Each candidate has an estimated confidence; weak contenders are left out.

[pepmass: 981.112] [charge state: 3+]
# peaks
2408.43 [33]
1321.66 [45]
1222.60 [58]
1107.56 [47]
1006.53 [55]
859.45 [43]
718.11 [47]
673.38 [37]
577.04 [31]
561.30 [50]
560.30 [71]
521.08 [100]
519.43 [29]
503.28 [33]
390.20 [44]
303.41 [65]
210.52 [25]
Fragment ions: no assignments
Candidate: no peptide assigned
Observed mass: 2940.314 Da

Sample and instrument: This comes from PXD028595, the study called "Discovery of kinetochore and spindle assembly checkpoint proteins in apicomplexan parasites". The sample was obtained from Plasmodium berghei anka. The instrument in this experiment was Q Exactive HF.